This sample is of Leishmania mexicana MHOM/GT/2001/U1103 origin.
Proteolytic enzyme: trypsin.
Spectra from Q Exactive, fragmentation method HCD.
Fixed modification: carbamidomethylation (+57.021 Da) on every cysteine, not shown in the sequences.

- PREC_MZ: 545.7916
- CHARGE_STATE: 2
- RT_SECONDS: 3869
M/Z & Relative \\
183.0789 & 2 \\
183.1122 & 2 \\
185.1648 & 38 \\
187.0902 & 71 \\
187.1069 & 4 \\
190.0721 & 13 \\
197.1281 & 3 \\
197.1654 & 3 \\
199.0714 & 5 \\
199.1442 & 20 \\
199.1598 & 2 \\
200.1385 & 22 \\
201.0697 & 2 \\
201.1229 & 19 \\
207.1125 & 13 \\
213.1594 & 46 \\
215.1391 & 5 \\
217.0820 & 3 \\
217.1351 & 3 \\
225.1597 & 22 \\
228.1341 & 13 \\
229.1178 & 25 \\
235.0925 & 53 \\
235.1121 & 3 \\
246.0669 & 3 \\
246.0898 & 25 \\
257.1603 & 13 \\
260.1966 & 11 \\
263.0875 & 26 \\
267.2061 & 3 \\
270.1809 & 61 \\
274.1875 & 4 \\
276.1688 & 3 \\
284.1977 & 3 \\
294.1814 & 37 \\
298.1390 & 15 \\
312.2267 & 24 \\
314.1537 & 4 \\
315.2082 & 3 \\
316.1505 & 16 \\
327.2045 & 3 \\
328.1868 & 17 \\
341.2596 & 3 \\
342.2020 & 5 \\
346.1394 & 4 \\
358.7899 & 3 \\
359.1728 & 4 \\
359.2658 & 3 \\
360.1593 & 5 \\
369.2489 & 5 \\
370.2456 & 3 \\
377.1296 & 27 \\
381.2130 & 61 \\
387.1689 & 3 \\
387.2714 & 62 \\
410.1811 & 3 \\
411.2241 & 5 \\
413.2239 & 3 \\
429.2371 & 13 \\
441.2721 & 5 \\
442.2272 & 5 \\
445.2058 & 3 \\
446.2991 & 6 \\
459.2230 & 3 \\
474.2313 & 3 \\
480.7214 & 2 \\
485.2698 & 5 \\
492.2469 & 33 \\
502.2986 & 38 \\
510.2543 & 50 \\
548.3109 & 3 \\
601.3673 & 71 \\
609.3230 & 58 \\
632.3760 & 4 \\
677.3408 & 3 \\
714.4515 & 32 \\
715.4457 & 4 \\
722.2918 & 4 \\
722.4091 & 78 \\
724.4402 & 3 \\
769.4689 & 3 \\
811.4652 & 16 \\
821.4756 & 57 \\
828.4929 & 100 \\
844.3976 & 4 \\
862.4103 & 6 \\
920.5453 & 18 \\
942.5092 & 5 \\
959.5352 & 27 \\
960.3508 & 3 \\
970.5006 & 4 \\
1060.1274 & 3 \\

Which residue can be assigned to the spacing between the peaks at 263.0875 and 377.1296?
With a residue mass of 114.0429, asparagine (N) matches the gap of 114.0421.

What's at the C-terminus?
It is arginine (R).

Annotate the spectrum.
235.0925 -> a2+; 257.1603 -> y2-NH3+; 263.0875 -> b2+; 274.1875 -> y2+; 327.2045 -> int. NIV; 328.1868 -> int. IVD; 359.1728 -> int. MNI; 370.2456 -> y3-NH3+; 377.1296 -> b3+; 387.2714 -> y3+; 441.2721 -> int. IVDL; 442.2272 -> int. NIVD; 485.2698 -> y4-NH3+; 502.2986 -> y4+; 601.3673 -> y5+; 714.4515 -> y6+; 811.4652 -> y7-NH3+; 828.4929 -> y7+; 942.5092 -> y8-NH3+; 959.5352 -> y8+

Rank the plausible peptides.
MMNIVDLVR
Assignment confidence: 0.99
Likely interfering peptide: GLVVLVESFK, 2+, precursor 545.83. Ions: 270.1809 -> b3+; 294.1814 -> y2+; 369.2489 -> b4+; 381.2130 -> y3+; 510.2543 -> y4+; 609.3230 -> y5+; 722.4091 -> y6+; 821.4756 -> y7+; 920.5453 -> y8+